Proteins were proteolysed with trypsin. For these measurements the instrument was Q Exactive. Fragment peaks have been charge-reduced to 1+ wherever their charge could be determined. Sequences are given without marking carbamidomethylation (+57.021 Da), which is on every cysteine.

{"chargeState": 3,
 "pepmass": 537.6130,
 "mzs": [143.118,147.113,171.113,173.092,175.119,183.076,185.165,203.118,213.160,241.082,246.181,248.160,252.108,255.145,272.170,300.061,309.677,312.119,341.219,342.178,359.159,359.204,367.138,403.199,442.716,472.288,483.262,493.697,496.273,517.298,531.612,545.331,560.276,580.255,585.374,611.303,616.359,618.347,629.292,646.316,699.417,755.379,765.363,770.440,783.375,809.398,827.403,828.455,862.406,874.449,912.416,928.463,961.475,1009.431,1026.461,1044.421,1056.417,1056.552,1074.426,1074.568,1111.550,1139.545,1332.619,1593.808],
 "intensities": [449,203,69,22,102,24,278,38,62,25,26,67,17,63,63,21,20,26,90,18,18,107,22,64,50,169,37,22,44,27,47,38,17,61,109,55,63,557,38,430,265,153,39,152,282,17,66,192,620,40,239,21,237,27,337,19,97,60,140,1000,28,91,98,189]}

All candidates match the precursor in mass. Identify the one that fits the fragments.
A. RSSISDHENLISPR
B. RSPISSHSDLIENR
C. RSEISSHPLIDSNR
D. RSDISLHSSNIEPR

Option A.

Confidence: near certain
Assigned peaks:
y1 175.119
y2 272.170
y3 359.204
y4 472.288
y5 585.374
y6 699.417
y7 828.455
y8++ 483.262
b6 646.316
b7 783.375
b8 912.416
b9 1026.461
b10 1139.545
y2-NH3 255.145
y3-NH3 342.178
b6-NH3 629.292
b7-H2O 765.363
b9-NH3 1009.431
a7 755.379
a10 1111.550
precursor-H2O+++ 531.612
internal-NLI 341.219